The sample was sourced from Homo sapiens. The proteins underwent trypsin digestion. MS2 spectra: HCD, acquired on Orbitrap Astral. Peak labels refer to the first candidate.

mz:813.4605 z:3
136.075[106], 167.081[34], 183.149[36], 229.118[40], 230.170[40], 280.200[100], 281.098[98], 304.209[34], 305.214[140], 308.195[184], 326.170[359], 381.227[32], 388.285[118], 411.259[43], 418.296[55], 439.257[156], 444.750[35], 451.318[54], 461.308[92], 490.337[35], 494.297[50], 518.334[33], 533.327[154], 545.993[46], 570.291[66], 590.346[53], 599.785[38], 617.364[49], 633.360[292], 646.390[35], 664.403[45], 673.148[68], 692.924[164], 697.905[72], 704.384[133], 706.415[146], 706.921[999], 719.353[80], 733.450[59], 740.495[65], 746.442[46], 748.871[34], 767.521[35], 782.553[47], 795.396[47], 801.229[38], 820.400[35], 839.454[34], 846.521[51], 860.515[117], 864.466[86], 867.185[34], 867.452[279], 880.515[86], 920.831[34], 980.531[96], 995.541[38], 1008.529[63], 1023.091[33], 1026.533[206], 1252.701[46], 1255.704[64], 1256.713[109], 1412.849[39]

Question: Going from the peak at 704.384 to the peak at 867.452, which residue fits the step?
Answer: The peaks are 163.068 apart, matching tyrosine (Y) with residue mass 163.063.

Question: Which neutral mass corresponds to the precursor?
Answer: Mass (neutral) 2437.360 Da, computed as (m/z − 1.00728) × 3.

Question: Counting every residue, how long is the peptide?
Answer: It contains 16 residues.

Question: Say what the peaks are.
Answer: 136.075: imm(Y) | 229.118: internal LD | 281.098: y2 | 305.214: whole tag | 308.195: internal PPI | 326.170: internal PLD | 418.296: b1 | 439.257: internal IPLD | 518.334: internal PPIPL | 533.327: b2 | 570.291: internal PLDLM | 590.346: b3 | 633.360: internal PPIPLD | 697.905: b7-H2O^2 | 704.384: b4 | 706.921: b7^2 | 719.353: y6 | 740.495: internal LK[TMTpro]PP | 746.442: b8-H2O^2 | 839.454: a5 | 860.515: b10^2 | 867.452: b5 | 980.531: b6 | 1008.529: y9-H2O | 1023.091: b13^2 | 1026.533: y9 | 1412.849: b7

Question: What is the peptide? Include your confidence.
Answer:
- [TMTpro]-LDGNYLK[TMTpro]PPIPLDLMM, 99%

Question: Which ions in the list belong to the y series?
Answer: y2, y6 and y9.

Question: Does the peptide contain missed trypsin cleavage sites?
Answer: No, none.

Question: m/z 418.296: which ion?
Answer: m/z 418.296, ion b1, the first residue (L), charge 1+.